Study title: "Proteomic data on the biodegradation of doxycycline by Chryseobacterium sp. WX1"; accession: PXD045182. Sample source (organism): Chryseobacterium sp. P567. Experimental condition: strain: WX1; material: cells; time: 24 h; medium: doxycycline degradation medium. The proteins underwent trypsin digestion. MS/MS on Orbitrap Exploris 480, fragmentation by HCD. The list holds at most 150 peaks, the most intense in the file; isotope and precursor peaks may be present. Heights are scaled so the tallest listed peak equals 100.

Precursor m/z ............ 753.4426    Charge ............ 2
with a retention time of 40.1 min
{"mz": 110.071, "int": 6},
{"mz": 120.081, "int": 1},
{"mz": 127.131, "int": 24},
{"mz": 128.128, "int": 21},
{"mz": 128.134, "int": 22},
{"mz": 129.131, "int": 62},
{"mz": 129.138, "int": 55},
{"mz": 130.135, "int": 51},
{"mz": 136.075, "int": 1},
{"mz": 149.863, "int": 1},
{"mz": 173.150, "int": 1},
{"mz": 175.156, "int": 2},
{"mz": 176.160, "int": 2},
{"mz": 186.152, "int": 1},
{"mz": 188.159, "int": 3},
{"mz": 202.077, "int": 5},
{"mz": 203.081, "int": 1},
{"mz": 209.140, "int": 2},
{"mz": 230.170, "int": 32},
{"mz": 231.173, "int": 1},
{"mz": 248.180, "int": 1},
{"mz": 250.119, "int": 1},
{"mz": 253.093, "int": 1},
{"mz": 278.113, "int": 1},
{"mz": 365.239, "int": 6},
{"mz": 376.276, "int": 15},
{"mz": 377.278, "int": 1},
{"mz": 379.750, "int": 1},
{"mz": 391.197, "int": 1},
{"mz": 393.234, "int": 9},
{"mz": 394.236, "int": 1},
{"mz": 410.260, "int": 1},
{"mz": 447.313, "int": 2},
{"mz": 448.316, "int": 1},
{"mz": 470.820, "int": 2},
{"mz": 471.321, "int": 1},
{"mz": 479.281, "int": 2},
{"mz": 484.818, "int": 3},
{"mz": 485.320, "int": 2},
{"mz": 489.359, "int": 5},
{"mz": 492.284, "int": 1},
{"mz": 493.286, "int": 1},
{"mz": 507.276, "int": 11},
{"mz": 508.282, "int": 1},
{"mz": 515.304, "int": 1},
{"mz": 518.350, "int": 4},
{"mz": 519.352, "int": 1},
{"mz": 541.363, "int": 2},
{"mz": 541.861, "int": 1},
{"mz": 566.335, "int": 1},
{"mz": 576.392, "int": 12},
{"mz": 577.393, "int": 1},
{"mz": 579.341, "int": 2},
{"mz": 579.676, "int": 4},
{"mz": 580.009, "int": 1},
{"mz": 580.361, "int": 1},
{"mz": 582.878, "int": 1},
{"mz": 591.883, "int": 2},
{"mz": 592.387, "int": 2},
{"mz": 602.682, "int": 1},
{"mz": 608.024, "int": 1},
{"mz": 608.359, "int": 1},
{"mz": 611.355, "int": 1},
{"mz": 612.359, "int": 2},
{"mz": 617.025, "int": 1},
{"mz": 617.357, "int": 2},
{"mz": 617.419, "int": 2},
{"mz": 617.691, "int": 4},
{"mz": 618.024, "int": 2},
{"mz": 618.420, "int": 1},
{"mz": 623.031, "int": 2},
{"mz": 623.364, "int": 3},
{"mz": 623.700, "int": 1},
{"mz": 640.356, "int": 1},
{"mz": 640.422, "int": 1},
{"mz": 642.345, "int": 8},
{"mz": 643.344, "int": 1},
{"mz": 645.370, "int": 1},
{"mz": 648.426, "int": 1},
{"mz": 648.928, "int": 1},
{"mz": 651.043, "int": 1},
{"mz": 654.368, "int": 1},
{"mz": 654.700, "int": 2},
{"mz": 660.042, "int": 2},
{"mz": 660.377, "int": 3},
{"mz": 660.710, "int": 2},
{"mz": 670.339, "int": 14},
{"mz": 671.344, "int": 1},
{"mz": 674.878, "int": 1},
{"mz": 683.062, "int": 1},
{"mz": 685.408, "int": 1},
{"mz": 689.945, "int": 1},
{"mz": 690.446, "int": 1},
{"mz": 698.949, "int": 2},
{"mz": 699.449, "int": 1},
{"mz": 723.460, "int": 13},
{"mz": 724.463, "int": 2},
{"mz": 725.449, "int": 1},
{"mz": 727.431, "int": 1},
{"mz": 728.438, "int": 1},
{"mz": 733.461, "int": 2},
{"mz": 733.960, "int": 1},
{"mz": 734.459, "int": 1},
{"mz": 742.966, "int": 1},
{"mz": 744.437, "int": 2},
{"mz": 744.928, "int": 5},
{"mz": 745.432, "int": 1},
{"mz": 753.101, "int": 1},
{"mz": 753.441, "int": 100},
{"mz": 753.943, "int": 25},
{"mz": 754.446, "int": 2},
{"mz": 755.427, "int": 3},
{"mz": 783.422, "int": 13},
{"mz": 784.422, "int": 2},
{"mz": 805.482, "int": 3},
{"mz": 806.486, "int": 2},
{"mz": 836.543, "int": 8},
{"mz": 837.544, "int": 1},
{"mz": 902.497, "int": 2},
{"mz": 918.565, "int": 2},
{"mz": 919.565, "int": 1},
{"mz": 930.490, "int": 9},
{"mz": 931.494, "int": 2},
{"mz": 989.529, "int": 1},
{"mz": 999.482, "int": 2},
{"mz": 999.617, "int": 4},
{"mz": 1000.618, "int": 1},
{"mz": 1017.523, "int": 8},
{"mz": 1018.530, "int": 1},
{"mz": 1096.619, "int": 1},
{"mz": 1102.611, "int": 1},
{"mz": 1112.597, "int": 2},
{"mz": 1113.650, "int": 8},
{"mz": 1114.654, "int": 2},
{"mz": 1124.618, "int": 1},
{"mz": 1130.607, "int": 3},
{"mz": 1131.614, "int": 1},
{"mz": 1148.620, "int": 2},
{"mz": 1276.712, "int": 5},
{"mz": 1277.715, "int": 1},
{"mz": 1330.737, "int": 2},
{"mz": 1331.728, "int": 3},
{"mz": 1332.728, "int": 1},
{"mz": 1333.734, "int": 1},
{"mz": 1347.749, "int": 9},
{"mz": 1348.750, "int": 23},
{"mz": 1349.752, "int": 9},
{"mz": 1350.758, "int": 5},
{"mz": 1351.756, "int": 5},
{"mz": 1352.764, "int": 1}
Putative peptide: (tmt)-YNYLFSLK(tmt)
Certainty: 99%
Molecular formula: C68[13C]8H114N12[15N]2O17 | Calculated mass: 1504.8695 Da | Mass error: +0.7 ppm | Cleavages seen: 7 of 7 | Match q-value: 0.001 | Order taken from the database: none
Marked peaks: 376.276 = y1 | 489.359 = y2 | 576.392 = y3 | 723.460 = y4 | 836.543 = y5 | 1113.650 = y7 | 393.234 = b1 | 507.276 = b2 | 670.339 = b3 | 783.422 = b4 | 930.490 = b5 | 1017.523 = b6 | 1130.607 = b7 | 410.260 = y5-NH3^2 | 1096.619 = y7-NH3 | 1112.597 = b7-H2O | 365.239 = a1 | 479.281 = a2 | 642.345 = a3 | 755.427 = a4 | 902.497 = a5 | 989.529 = a6 | 1102.611 = a7 | 744.437 = precursor-H2O^2 | 744.928 = precursor-NH3^2 | 753.441 = precursor^2 | 250.119 = int NY-CO | 278.113 = int NY | 391.197 = int NYL | 120.081 = F immonium | 136.075 = Y immonium | 230.170 = tag ion | 127.131 = tag reporter | 128.128 = tag reporter | 128.134 = tag reporter | 129.131 = tag reporter | 129.138 = tag reporter | 130.135 = tag reporter | 231.173 = tag ion iso1 | 377.278 = y1 iso1 | 394.236 = b1 iso1 | 508.282 = b2 iso1 | 577.393 = y3 iso1 | 643.344 = a3 iso1 | 671.344 = b3 iso1 | 724.463 = y4 iso1 | 745.432 = precursor-NH3^2 iso1 | 753.943 = precursor^2 iso1 | 754.446 = precursor^2 iso2 | 784.422 = b4 iso1 | 837.544 = y5 iso1 | 931.494 = b5 iso1 | 1018.530 = b6 iso1 | 1114.654 = y7 iso1 | 1131.614 = b7 iso1